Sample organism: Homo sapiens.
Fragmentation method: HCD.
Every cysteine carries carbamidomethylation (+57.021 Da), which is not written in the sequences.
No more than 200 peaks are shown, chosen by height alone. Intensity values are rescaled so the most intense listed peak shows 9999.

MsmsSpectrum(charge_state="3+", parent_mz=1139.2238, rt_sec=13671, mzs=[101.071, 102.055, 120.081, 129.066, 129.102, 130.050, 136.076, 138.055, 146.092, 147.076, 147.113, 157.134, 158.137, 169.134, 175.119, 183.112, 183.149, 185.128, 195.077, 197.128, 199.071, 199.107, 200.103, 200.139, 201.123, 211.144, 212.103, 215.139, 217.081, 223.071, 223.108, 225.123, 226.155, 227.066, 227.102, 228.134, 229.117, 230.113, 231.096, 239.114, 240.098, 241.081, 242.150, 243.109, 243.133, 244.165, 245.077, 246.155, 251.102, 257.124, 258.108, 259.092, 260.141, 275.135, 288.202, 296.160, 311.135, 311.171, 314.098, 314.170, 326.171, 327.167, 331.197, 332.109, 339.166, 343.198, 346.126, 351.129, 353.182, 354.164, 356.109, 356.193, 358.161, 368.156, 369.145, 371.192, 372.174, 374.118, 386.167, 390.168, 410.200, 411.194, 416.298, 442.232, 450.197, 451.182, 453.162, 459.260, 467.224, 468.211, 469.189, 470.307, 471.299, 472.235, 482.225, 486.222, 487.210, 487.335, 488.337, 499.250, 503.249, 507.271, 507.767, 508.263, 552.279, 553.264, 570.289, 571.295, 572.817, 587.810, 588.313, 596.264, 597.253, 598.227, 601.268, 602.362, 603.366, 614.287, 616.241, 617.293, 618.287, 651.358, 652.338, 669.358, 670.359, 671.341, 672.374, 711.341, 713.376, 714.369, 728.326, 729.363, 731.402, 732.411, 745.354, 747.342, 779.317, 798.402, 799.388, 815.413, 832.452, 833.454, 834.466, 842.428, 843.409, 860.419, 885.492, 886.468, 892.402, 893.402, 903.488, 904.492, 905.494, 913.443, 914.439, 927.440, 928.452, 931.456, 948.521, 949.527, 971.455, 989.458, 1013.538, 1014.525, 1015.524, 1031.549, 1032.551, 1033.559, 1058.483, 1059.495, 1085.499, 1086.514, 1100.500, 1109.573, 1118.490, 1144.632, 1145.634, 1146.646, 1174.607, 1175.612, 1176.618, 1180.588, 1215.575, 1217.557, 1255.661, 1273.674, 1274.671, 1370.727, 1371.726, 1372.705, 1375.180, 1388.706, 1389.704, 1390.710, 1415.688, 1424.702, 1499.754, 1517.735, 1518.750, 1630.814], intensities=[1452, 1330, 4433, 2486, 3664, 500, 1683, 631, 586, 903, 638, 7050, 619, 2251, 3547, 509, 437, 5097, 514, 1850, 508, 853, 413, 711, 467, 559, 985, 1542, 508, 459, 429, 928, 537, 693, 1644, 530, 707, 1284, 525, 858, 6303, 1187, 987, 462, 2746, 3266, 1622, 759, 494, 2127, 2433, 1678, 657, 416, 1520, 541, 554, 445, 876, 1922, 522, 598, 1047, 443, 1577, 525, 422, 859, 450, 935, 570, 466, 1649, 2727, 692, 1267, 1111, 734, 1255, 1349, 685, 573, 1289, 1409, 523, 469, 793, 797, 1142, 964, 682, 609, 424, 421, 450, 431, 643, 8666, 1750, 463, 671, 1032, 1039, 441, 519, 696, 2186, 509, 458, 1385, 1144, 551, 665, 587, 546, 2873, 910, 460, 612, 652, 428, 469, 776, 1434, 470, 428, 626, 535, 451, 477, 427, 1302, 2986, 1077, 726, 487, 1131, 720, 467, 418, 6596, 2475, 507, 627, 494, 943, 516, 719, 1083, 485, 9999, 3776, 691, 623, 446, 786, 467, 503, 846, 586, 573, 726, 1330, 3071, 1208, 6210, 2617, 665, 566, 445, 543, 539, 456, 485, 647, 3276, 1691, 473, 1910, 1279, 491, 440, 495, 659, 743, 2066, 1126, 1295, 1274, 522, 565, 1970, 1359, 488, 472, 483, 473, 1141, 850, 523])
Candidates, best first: {"(+42.01)-LEQQVEEMRTQLEELEDELQATEDAKLR": "90%"}
Molecular formula: C142H235N39O56S
Error: +1.0 ppm
Explained intensity: 41%
From protein: Myosin-10 (MYH10, P35580)
Position in protein: 1537-1564
Observed mass: 3414.650 Da
Marked peaks:
903.488 y8
487.335 y4
832.452 y7
1031.549 y9
904.492 y8 isotope
175.119 y1
1144.632 y10
1014.525 y9-NH3
731.402 y6
602.362 y5
368.156 internal EQQ-H2O
1032.551 y9 isotope
833.454 y7 isotope
1273.674 y11
1388.706 y12
488.337 y4 isotope
1145.634 y10 isotope
358.161 internal VEE
288.202 y2
101.071 imm(Q)
442.232 internal ELQA
1389.704 y12 isotope
102.055 imm(E)
1013.538 y9-H2O
416.298 y3
371.192 internal QLE
386.167 internal EQQ
1015.524 y9-NH3 isotope
1517.735 y13
1274.671 y11 isotope
372.174 internal LEE
732.411 y6 isotope
507.767 y9-NH3^2
507.271 y9-H2O^2
354.164 internal LEE-H2O
603.366 y5 isotope
1518.750 y13 isotope
1255.661 y11-H2O
374.118 internal EDE
886.468 y8-NH3
200.139 y3-NH3^2
905.494 y8 2nd isotope
1033.559 y9 2nd isotope
470.307 y4-NH3
356.109 internal EDE-H2O
343.198 internal TQL
1630.814 y14
1390.710 y12 2nd isotope
1146.646 y10 2nd isotope
356.193 internal QQV
572.817 y10^2
353.182 internal QLE-H2O
486.222 internal QVEE
346.126 internal TED